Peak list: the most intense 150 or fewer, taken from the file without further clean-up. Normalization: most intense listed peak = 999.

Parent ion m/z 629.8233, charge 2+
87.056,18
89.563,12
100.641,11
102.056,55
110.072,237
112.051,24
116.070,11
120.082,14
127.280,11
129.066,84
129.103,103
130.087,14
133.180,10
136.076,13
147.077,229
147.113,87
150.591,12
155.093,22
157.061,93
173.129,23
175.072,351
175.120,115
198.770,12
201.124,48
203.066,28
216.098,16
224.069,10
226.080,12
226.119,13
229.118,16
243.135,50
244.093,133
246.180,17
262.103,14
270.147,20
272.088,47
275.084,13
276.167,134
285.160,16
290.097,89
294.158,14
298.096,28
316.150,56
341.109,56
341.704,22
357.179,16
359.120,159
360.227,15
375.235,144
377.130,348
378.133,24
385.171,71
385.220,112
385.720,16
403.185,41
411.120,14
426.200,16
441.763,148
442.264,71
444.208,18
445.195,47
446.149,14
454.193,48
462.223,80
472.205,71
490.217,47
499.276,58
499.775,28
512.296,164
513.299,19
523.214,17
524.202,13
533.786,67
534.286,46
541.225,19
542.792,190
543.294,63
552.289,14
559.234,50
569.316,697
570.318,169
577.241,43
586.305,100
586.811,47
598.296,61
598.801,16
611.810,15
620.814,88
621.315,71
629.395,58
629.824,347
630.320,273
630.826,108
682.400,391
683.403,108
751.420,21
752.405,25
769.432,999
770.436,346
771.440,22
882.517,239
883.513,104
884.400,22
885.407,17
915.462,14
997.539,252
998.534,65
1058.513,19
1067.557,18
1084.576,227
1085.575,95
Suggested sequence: SSSDLSLGHVTR
ID confidence: 0.99
Alternative assignments: none close
Modified residues: none; Elemental formula: C51H87N17O20; Error: +0.6 ppm; Share of listed intensity explained: 87%; Order not shown by the fragments: none
Peak assignments:
110.07: immonium H
147.08: a2
157.06: b2-H2O
173.13: int(LS-CO)
175.07: b2
175.12: y1
201.12: int(LS)
203.07: int(SD)
229.12: int(DL)
244.09: b3-H2O
262.10: b3
272.09: int(SSD-H2O)
276.17: y2
290.10: int(SSD)
294.16: int(GHV)
316.15: int(SDL)
341.70: y6(2+)
359.12: b4-H2O
375.24: y3
377.13: b4
378.13: b4 isotope
385.22: y7(2+)
385.72: y7(2+) isotope
403.19: int(SSDL)
441.76: y8(2+)
442.26: y8(2+) isotope
462.22: a5
472.21: b5-H2O
490.22: b5
499.28: y9(2+)
499.78: y9(2+) isotope
512.30: y4
513.30: y4 isotope
533.79: y10-H2O(2+)
534.29: y10-H2O(2+) isotope
542.79: y10(2+)
543.29: y10(2+) isotope
552.29: y5-NH3
559.23: b6-H2O
569.32: y5
570.32: y5 isotope
577.24: b6
586.31: y11(2+)
586.81: y11(2+) isotope
620.81: parent-H2O(2+)
621.32: parent-H2O(2+) isotope
629.82: parent(2+)
630.32: parent(2+) isotope
630.83: parent(2+) 2nd isotope
682.40: y6
683.40: y6 isotope
751.42: y7-H2O
752.41: y7-NH3
769.43: y7
770.44: y7 isotope
771.44: y7 2nd isotope
882.52: y8
883.51: y8 isotope
997.54: y9
998.53: y9 isotope
1067.56: y10-NH3
1084.58: y10
1085.58: y10 isotope

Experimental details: Sampled organism(s): Homo sapiens. Recorded for this sample: run type: fraction series; strain: Hep3B; material: cells; health: hepatocellular carcinoma; method: Q Exactive, data-dependent LC-MS/MS; fraction: fraction 1. Fragmentation: HCD.